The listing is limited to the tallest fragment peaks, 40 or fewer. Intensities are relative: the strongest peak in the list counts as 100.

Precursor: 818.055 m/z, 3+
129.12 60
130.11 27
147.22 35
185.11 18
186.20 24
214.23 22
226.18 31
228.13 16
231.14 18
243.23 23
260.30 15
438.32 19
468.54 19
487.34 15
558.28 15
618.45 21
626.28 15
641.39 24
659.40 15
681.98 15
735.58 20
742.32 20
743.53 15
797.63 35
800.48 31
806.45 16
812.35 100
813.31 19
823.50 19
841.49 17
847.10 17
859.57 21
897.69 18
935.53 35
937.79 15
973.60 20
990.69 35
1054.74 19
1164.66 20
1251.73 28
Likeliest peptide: ETNKWTVNVESNDSDDKETIK (0.99)
Bond coverage: 13 of 20
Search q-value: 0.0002
Neutral mass: 2451.143 Da
Labelled peaks: 129.12 y1-H2O, 147.22 y1, 231.14 b2, 243.23 y2-NH3, 260.30 y2, 468.54 y8++, 487.34 b8++, 618.45 y5, 626.28 y11++, 641.39 b5-H2O, 659.40 b5, 681.98 y12-H2O++, 797.63 y14++, 812.35 precursor-H2O+++, 841.49 b7-H2O, 847.10 y15++, 859.57 b7, 897.69 y16++, 935.53 y8, 973.60 b8, 990.69 y17++, 1054.74 y18++, 1164.66 y10, 1251.73 y11

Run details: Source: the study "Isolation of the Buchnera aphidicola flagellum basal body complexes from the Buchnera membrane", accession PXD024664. Sample species: Buchnera aphidicola str. APS (Acyrthosiphon pisum). Experimental condition: strain: APS (symbiont of Acyrthosiphon pisum); material: Buchnera cells isolated from pea aphids; host: Acyrthosiphon pisum line LSR1, 4th instar. Protease for the digest: trypsin. The data come from Orbitrap Fusion. Fragment masses are of low resolution, good to about 0.5 m/z.